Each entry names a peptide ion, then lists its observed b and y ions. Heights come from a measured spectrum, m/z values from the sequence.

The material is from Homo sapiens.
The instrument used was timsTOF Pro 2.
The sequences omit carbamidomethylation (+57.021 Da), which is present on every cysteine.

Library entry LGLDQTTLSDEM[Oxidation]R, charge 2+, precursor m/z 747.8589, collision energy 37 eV
1211.52=100[y10] 628.33=85[b6] 968.44=67[y8] 399.22=54[b4] 284.20=39[b3]
1096.49=35[y9] 1324.60=30[y11]

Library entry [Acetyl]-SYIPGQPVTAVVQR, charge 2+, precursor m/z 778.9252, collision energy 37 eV
869.52=100[y8] 1151.65=77[y11] 406.20=50[b3] 293.11=46[b2] 572.35=23[y5]
1054.60=20[y10] 303.18=19[y2] 402.25=16[y3] 501.31=13[y4] 673.40=11[y6]
997.58=10[y9] 772.47=4[y7]

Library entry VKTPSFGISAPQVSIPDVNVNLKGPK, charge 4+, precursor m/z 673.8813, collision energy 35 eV
590.84=100[y11(2+)] 1180.67=74[y11] 656.41=45[y6] 988.55=42[b10] 301.19=42[y3]
429.28=40[y4] 228.17=35[b2] 755.48=34[y7] 542.37=28[y5] 700.38=28[b14(2+)]
1213.66=28[b12] 869.52=27[y8] 484.80=26[y9(2+)] 1083.62=25[y10] 244.17=24[y2]
1085.60=23[b11] 607.33=22[b12(2+)] 435.26=21[y8(2+)] 1479.85=20[y14] 378.24=19[y7(2+)]
426.27=19[b4] 852.99=19[y16(2+)] 830.48=17[b8] 329.22=16[b3] 513.30=16[b5]
1512.84=15[b15] 690.90=12[y13(2+)] 917.51=12[b9] 415.74=12[b8(2+)] 740.43=12[y14(2+)]
888.50=12[y17(2+)] 359.20=11[b7(2+)] 459.26=11[b9(2+)] 647.38=11[y12(2+)] 660.37=11[b6]
1182.65=11[y23(2+)] 988.56=10[y19(2+)] 542.31=10[y10(2+)] 543.30=10[b11(2+)] 717.39=10[b7]
1293.75=9[y12] 804.46=5[y15(2+)] 968.59=5[y9] 1380.78=4[y13]

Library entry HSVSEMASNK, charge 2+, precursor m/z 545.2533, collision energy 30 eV
766.34=100[y7] 550.27=67[y5] 419.22=64[y4] 540.24=64[b5] 742.32=56[b7]
952.44=41[y9] 865.41=36[y8] 671.28=16[b6]

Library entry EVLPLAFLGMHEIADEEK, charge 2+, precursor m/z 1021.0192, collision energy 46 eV
883.53=100[b8] 833.39=60[y7] 520.22=53[y4] 1636.84=47[b15] 405.20=43[y3]
1602.78=28[y14] 770.44=27[b7] 342.20=26[b3] 704.35=25[y6] 1101.49=25[y9]
1271.59=24[y11] 1418.66=24[y12] 229.12=21[b2] 1158.51=20[y10] 552.34=13[b5]
591.26=13[y5] 1489.70=12[y13] 623.38=11[b6] 970.45=11[y8] 1699.84=10[y15]

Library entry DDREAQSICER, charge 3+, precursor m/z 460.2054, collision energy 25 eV
577.28=100[y4] 387.16=54[b3] 464.19=49[y3] 664.31=49[y5] 802.33=40[b7]
715.30=37[b6] 516.20=22[b4] 587.24=11[b5]

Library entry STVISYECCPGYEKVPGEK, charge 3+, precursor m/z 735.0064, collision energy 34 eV
776.84=100[y13(2+)] 1103.57=98[y10] 529.30=55[y5] 288.16=53[b3] 430.23=51[y4]
712.32=24[y12(2+)]

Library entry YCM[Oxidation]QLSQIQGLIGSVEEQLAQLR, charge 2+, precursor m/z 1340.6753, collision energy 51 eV
986.53=100[y8] 487.30=80[y4] 1229.65=66[y11] 1040.45=65[b8] 471.14=58[b3]
600.38=58[y5] 288.20=57[y2] 416.26=56[y3] 1451.70=51[b12] 1512.84=49[y14]
1640.90=35[y15] 1168.51=33[b9] 1225.53=32[b10] 1342.73=31[y12] 857.48=29[y7]
1172.63=28[y10] 712.28=27[b5] 728.44=23[y6] 599.20=22[b4] 799.31=15[b6]
927.37=13[b7] 1455.82=12[y13] 1085.59=11[y9] 1338.62=11[b11]

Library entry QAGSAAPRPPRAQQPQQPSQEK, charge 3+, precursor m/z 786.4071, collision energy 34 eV
471.24=100[y8(2+)] 821.43=77[b16(2+)] 716.36=71[y6] 977.50=62[b19(2+)] 404.21=58[y3]
1106.05=28[b21(2+)] 588.30=24[y5] 1115.08=22[y21(2+)] 1041.53=19[b20(2+)] 757.40=9[b15(2+)]
941.47=9[y8]

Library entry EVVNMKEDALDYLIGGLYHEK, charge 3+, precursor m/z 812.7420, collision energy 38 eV
803.40=100[y7] 1016.47=93[b9] 442.23=72[b4] 458.75=64[y8(2+)] 746.38=60[y6]
573.27=33[b5] 1012.51=32[b18(2+)] 413.21=18[y3] 276.16=17[y2] 596.82=15[y10(2+)]
1407.65=15[b12] 373.70=14[y6(2+)] 576.28=14[y4] 916.49=14[y8] 1029.57=14[y9]
1244.58=14[b11]

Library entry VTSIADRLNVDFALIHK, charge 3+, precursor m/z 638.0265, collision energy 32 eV
510.34=100[y4] 720.90=92[y12(2+)] 758.41=72[b14(2+)] 284.17=70[y2] 756.42=70[y13(2+)]
535.30=59[b10(2+)] 843.47=51[y7] 856.48=50[y15(2+)] 812.96=41[y14(2+)] 666.35=39[b12(2+)]
942.54=39[y8] 907.00=33[y16(2+)] 397.26=30[y3] 581.38=30[y5] 1169.67=29[y10]
663.39=28[y11(2+)] 728.45=14[y6] 856.49=14[b8] 970.53=13[b9]